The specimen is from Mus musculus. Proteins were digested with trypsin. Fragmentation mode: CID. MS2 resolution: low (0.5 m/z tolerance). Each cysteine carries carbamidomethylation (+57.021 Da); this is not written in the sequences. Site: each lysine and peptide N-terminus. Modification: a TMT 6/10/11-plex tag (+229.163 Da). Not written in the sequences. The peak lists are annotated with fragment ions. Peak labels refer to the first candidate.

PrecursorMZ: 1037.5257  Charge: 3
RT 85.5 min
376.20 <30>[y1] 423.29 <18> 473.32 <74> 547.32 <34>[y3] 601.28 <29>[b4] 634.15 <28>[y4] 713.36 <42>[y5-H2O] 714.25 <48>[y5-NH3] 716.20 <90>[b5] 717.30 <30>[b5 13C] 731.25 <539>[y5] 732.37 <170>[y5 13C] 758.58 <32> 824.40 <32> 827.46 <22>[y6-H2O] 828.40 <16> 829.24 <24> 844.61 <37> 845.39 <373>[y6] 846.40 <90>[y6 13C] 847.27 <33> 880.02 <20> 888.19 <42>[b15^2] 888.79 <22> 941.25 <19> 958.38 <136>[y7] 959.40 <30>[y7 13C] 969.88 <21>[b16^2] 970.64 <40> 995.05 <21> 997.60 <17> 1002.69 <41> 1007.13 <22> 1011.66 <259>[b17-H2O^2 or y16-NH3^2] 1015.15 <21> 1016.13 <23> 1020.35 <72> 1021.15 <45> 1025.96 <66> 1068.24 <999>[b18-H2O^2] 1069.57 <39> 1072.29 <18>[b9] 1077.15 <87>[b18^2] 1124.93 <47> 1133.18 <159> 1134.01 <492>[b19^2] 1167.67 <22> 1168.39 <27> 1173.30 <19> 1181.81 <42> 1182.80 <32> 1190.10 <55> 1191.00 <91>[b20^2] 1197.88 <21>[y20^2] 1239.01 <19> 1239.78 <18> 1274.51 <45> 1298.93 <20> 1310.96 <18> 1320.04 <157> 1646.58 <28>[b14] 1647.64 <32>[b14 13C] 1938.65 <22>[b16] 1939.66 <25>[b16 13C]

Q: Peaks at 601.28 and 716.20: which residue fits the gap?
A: With a residue mass of 115.03, aspartate (D) matches the gap of 114.92.

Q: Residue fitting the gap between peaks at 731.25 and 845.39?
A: Difference 114.14, in line with asparagine (N) (residue mass 114.04).

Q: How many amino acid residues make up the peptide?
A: It contains 25 residues.

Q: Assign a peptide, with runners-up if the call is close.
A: AQATDPDSGPNSYIEYTLLNPSGNK [99%]

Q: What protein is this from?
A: Protocadherin Fat 4 (Fat4, Q2PZL6), residues 2072 to 2096.

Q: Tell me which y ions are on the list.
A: y1, y3, y4, y5, y6, y7 and y20.

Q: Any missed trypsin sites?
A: No.